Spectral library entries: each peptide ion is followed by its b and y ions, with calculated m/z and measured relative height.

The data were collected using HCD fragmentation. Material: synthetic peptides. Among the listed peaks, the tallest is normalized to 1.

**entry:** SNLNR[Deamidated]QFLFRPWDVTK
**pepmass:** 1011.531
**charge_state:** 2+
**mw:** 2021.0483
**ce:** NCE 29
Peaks
147.113 | 0.300 = y1
202.082 | 1.000 = b2
248.160 | 0.710 = y2
315.166 | 0.410 = b3
347.229 | 0.840 = y3
429.209 | 0.360 = b4
462.256 | 0.340 = y4
745.388 | 0.810 = y6
854.452 | 0.100 = y13++
901.489 | 0.630 = y7
910.994 | 0.160 = y14++
1048.557 | 0.700 = y8
1161.641 | 0.530 = y9
1277.675 | 0.370 = b10
1308.710 | 0.700 = y10
1436.769 | 0.730 = y11
1675.834 | 0.330 = b13

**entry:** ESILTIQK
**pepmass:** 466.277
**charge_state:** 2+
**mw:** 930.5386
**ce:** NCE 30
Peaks
147.113 | 0.190 = y1
217.082 | 0.100 = b2
275.171 | 0.290 = y2
301.697 | 0.040 = y5++
330.166 | 0.040 = b3
388.255 | 0.260 = y3
489.303 | 1.000 = y4
602.387 | 0.810 = y5
715.471 | 0.200 = y6
802.503 | 0.060 = y7

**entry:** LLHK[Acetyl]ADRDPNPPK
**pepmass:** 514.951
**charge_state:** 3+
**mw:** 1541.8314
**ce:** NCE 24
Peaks
147.113 | 0.060 = y1
227.175 | 0.107 = b2
228.134 | 0.119 = y4++
244.166 | 0.048 = y2
341.218 | 0.202 = y3
364.234 | 0.083 = b3
412.225 | 0.060 = y7++
496.270 | 0.488 = b8++
505.257 | 0.071 = y9++
552.314 | 0.286 = y5
590.309 | 0.250 = y10++
601.817 | 0.310 = b10++
650.344 | 0.071 = b11++
658.839 | 1.000 = y11++
715.381 | 0.167 = y12++
720.404 | 0.012 = b6

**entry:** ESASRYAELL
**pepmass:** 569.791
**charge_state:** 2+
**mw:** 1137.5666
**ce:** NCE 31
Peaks
132.102 | 0.280 = y1
217.082 | 0.030 = b2
245.186 | 0.220 = y2
531.252 | 0.050 = b5
694.315 | 0.040 = b6
765.353 | 0.180 = b7
851.462 | 0.110 = y7
894.395 | 1.000 = b8
922.499 | 0.190 = y8
1007.479 | 0.230 = b9
1009.531 | 0.090 = y9

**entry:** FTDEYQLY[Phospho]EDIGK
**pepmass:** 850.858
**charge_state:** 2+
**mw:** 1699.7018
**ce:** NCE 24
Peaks
204.134 | 0.520 = y2
249.123 | 0.220 = b2
317.218 | 0.130 = y3
364.150 | 0.100 = b3
493.193 | 0.320 = b4
561.288 | 0.150 = y5
604.765 | 0.140 = y9++
656.256 | 0.150 = b5
777.324 | 0.390 = y12++
784.315 | 0.130 = b6
804.318 | 0.790 = y6
917.402 | 1.000 = y7
1045.460 | 0.330 = y8
1208.523 | 0.670 = y9
1452.593 | 0.180 = y11

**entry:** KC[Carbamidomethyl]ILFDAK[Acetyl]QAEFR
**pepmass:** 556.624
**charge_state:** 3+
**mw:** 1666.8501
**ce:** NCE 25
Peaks
175.119 | 0.060 = y1
322.187 | 0.180 = y2
325.666 | 0.060 = y5++
389.202 | 0.020 = b6++
402.217 | 0.100 = b3
410.719 | 0.230 = y6++
446.238 | 0.070 = y7++
451.230 | 0.190 = y3
503.751 | 0.020 = y8++
509.773 | 0.100 = b8++
515.301 | 0.150 = b4
522.267 | 0.650 = y4
573.802 | 0.040 = b9++
577.285 | 0.040 = y9++
609.321 | 0.050 = b10++
650.326 | 1.000 = y5
662.369 | 0.130 = b5
777.396 | 0.250 = b6
820.431 | 0.200 = y6
848.433 | 0.220 = b7
891.468 | 0.050 = y7
1006.495 | 0.040 = y8
1018.539 | 0.140 = b8

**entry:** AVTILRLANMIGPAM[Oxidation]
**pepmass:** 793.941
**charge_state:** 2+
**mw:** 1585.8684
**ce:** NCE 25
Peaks
166.053 | 0.140 = y1
171.113 | 0.010 = b2
237.090 | 0.040 = y2
272.160 | 0.020 = b3
334.143 | 0.400 = y3
385.245 | 0.010 = b4
391.165 | 1.000 = y4
476.801 | 0.010 = b9++
504.249 | 0.160 = y5
542.321 | 0.020 = b10++
627.374 | 0.020 = b12++
635.289 | 0.060 = y6
654.430 | 0.040 = b6
675.900 | 0.010 = b13++
749.332 | 0.070 = y7
767.514 | 0.040 = b7
820.369 | 0.010 = y8
838.551 | 0.160 = b8
933.453 | 0.010 = y9
952.594 | 0.090 = b9
1083.634 | 0.160 = b10
1089.554 | 0.030 = y10
1196.718 | 0.670 = b11
1202.638 | 0.020 = y11
1253.740 | 0.280 = b12
1421.830 | 0.040 = b14

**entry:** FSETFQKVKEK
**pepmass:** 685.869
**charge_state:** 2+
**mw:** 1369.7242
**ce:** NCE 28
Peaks
147.113 | 0.300 = y1
235.108 | 0.250 = b2
276.155 | 0.400 = y2
364.150 | 0.100 = b3
404.250 | 0.400 = y3
465.198 | 0.150 = b4
503.319 | 0.250 = y4
504.298 | 0.300 = y8++
568.819 | 0.350 = y9++
612.335 | 1.000 = y10++
612.817 | 0.500 = b10++
631.414 | 0.300 = y5
740.325 | 0.100 = b6
759.472 | 0.250 = y6
868.420 | 0.100 = b7
906.541 | 0.550 = y7
967.488 | 0.400 = b8
1007.588 | 0.600 = y8
1095.583 | 0.200 = b9
1136.631 | 0.400 = y9
1223.663 | 0.150 = y10
1224.626 | 0.300 = b10